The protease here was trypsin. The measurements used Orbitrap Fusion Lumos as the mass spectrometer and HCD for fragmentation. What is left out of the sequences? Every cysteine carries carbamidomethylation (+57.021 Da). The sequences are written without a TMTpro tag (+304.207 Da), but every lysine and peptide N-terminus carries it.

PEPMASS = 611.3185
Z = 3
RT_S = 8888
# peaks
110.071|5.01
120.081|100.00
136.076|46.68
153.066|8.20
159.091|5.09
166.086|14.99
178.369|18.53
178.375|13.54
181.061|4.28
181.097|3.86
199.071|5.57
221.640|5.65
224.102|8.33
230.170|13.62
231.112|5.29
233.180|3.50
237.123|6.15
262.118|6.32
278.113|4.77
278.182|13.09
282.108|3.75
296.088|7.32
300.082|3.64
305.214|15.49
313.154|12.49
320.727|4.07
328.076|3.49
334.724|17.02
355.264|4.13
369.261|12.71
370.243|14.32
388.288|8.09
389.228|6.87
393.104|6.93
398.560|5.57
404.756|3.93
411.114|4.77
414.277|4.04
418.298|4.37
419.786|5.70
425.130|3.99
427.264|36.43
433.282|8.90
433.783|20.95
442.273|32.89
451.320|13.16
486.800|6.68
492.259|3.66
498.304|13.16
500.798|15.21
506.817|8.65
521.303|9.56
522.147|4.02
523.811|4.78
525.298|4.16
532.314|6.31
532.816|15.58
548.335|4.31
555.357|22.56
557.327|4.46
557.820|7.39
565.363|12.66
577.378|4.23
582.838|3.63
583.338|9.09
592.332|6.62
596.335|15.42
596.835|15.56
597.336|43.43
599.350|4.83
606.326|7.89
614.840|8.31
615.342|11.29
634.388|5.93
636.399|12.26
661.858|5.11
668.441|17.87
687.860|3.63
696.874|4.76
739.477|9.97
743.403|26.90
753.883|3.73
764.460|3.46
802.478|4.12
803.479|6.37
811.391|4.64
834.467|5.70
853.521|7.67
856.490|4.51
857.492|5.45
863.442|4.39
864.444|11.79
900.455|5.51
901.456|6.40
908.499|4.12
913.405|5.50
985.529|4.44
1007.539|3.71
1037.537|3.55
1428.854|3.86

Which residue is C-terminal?
Phenylalanine, i.e. F.

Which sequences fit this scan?
HILANFNNYQFF
Estimated confidence: 99%
Other candidates: none in contention

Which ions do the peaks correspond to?
imm H = 110.071, imm F = 120.081, imm Y = 136.076, y1 = 166.086, b1^2 = 221.640, b2^2 = 278.182, whole tag = 305.214, y2 = 313.154, b3^2 = 334.724, b4^2 = 370.243, a1 = 414.277, b5^2 = 427.264, b1 = 442.273, b6^2 = 500.798, b2 = 555.357, b7^2 = 557.820, b8-NH3^2 = 606.326, b8^2 = 614.840, b8^2 13C = 615.342, b3 = 668.441, b9-NH3^2 = 687.860, b4 = 739.477, b5 = 853.521

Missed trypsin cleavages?
None present.

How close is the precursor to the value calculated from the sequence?
Error in ppm: -2.2 (calculated m/z 611.3199).

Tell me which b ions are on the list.
b1, b2, b3, b4, b5, b6, b7 and b8.

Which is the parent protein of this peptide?
Translationally-controlled tumor protein (Tpt1, P63028), residues 124 to 135.